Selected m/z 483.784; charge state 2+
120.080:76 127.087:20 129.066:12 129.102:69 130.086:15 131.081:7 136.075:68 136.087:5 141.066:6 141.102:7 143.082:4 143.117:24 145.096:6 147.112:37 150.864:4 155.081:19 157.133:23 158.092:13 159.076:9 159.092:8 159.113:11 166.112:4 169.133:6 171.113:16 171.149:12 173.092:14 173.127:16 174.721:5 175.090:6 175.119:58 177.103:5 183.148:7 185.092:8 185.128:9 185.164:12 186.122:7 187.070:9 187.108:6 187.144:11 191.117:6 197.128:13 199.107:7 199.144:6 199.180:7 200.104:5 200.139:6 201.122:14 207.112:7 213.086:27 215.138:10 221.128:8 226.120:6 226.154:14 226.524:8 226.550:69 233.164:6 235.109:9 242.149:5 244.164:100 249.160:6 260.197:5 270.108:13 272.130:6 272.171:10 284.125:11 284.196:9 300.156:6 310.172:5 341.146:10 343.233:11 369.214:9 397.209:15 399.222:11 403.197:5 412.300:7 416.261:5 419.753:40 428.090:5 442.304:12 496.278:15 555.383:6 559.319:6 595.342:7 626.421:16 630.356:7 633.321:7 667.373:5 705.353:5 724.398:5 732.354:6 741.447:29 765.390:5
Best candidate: AGPDAIVVPK (confidence 99%)
Mods: none; Elemental formula: C44H75N11O13; Matched intensity: 35%; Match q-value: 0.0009; Neutral mass: 965.553 Da
Annotated peaks: y1 147.112, y2 244.164, y3 343.233, y4 442.304, y5 555.383, y6 626.421, y7 741.447, y8 2+ 419.753, b2 129.066, b3 226.120, b4 341.146, y1-H2O 129.102, y1-NH3 130.086, y2-H2O 226.154, internal GPD 270.108, internal PDA 284.125, internal AIV 284.196, internal DAI 300.156, internal PDAI 397.209, internal DAIV 399.222, internal PDAIV 496.278, internal PDAIVV 595.342

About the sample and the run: Recorded for this sample: material: tomb wall material. Proteolysis was carried out with trypsin. The fragmentation method was HCD, and the measurements were made on Orbitrap Exploris 480.